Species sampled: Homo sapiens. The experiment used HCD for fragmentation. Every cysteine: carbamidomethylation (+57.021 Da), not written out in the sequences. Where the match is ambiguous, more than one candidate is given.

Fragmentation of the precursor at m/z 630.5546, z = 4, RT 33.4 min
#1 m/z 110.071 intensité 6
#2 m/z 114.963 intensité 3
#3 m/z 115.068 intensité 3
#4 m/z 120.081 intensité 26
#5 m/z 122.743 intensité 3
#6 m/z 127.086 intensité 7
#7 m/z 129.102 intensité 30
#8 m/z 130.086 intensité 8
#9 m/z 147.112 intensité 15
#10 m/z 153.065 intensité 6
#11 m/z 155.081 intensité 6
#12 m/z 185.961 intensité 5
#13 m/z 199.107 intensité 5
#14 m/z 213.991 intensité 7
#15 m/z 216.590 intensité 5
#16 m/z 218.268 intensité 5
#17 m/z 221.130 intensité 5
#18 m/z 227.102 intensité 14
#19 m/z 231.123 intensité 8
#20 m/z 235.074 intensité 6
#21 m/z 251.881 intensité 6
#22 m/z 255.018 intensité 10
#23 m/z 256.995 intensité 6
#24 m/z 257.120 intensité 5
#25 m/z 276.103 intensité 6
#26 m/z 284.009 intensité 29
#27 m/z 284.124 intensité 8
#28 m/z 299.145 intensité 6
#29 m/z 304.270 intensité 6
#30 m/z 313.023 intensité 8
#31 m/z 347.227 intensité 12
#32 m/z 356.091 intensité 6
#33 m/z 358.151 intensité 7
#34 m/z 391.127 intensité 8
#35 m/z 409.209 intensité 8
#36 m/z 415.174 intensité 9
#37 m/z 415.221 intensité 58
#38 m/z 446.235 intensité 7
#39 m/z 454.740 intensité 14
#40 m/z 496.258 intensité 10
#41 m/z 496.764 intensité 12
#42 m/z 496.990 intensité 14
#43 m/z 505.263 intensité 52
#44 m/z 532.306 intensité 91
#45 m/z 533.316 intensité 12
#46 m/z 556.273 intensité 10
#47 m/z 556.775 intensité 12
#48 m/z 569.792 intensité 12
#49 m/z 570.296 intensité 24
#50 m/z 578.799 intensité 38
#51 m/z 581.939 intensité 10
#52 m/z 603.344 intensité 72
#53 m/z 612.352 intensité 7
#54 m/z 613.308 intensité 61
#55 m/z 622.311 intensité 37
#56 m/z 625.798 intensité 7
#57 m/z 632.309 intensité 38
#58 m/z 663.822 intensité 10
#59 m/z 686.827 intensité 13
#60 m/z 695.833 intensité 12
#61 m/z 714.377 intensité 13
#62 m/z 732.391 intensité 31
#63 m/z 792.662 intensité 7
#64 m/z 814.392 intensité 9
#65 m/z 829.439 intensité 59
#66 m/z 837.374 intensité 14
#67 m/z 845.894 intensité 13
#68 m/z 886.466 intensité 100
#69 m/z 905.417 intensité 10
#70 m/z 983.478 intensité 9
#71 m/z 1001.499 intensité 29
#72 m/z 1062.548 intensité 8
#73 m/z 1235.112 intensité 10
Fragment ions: [(886.466, "y9"), (532.306, "y5"), (603.344, "y6"), (613.308, "b11-H2O++"), (829.439, "y8"), (415.221, "y8++"), (505.263, "b9++"), (578.799, "b10++"), (622.311, "b11++"), (732.391, "y7"), (129.102, "y1-H2O"), (1001.499, "y10"), (120.081, "F immonium"), (147.112, "y1"), (227.102, "int(PE)"), (454.740, "b8++"), (837.374, "b15-NH3++"), (714.377, "y7-H2O"), (686.827, "b12-H2O++"), (845.894, "b15++"), (347.227, "y3"), (569.792, "b10-H2O++"), (695.833, "b12++"), (556.775, "y11-H2O++ M+1"), (496.764, "b9-H2O++ M+1"), (556.273, "y11-H2O++"), (496.258, "b9-H2O++"), (983.478, "y10-H2O"), (130.086, "y1-NH3"), (391.127, "int(M(+15.99)QD)"), (284.124, "int(GPE)"), (127.086, "int(GP-CO)"), (110.071, "H immonium"), (235.074, "int(SM(+15.99))"), (155.081, "int(GP)"), (199.107, "int(PE-CO)")]
Putative IDs:
1) KHFHGTSLTFSM(+15.99)QDGPEAGQTVK (prob. 0.99)
Monoisotopic mass: 2518.1911 Da
Precursor error: -0.7 ppm
Share of listed intensity explained: 73%
Bonds covered: 13 of 22
From protein: Bis(5'-adenosyl)-triphosphatase (FHIT, P49789)
Position in protein: 71-93
Measured neutral mass: 2518.189 Da